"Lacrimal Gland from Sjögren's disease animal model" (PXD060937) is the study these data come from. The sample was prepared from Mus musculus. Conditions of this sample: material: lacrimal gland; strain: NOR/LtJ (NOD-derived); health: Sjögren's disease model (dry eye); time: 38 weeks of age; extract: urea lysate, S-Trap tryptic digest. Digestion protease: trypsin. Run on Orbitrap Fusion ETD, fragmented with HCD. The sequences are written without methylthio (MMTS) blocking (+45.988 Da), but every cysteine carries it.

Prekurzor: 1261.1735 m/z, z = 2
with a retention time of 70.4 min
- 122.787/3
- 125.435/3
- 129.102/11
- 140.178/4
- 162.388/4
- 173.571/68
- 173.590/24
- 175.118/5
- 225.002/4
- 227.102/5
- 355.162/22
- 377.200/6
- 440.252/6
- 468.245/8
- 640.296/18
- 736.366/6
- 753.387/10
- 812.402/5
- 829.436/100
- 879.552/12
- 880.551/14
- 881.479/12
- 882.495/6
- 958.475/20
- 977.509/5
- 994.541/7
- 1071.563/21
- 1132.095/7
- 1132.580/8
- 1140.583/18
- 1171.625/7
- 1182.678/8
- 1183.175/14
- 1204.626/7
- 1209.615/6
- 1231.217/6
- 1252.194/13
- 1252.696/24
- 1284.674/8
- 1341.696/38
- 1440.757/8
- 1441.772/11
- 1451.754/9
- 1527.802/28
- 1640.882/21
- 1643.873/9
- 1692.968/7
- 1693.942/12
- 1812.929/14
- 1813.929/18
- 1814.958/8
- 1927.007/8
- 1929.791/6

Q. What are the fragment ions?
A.
175.118: y1
377.200: y3
829.436: y9
958.475: y10
1071.563: y11
1284.674: y13
1341.696: y14
1440.757: y15
1527.802: y16
1640.882: y17
1812.929: y19
1140.583: y23++
1204.626: y24++
881.479: b8
994.541: b9
812.402: y9-NH3
1132.095: y23-NH3++
1252.194: prec-H2O++
227.102: internal PE
355.162: internal PEQ
468.245: internal PEQL
640.296: internal PEQLGD
1252.696: prec-H2O++ isotope
1441.772: y15 isotope
1813.929: y19 isotope

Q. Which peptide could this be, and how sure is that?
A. LKPEQLGDISVGNVLEPGAGAVMAR
Reliability: 0.99

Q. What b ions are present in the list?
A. b8 and b9.

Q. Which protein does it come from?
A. 3-ketoacyl-CoA thiolase A, peroxisomal (Acaa1a, Q921H8), residues 78 to 102.

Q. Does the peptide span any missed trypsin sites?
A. Missed cleavages: none.